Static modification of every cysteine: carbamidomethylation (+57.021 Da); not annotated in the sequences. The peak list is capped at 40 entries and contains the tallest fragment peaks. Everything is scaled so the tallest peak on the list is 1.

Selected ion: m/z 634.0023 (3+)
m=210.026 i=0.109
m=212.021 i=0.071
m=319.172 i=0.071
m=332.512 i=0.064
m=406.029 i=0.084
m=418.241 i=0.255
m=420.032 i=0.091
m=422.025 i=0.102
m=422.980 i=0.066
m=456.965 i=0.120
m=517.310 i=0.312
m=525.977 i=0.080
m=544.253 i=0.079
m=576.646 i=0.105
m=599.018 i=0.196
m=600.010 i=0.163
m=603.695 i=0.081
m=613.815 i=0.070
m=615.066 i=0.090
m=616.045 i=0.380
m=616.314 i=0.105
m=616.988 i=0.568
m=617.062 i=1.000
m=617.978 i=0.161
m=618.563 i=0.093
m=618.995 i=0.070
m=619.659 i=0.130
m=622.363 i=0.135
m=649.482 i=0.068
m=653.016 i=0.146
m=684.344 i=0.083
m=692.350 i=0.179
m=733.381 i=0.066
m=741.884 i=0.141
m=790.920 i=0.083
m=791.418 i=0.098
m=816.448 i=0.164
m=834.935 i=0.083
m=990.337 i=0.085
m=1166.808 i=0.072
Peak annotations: 319.172 = y3, 418.241 = y4, 517.310 = y5, 692.350 = b12(2+), 741.884 = b13(2+), 791.418 = b14(2+), 834.935 = b15(2+)
Top candidate: LNLEHTYVDGQLVVSGR
Probability correct: 90%
Could also be: none
Modifications: none | Formula: C83H134N24O27 | Theoretical neutral mass: 1898.9850 Da | Error: +0.0 ppm | Bond coverage: 4 of 16 | Observed mass: 1898.985 Da | Order not fixed by the main ion series: L1-L12, G16-R17

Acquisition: Sample species: Staphylococcus aureus. Sample details: strain: USA300 JE2; material: cells; medium: tryptic soy agar with 100 mM MgCl2; time: 24 h growth; extract: streptavidin enrichment of probe-labelled proteins. Protease for the digest: trypsin. Data were collected with CID fragmentation on LTQ Orbitrap.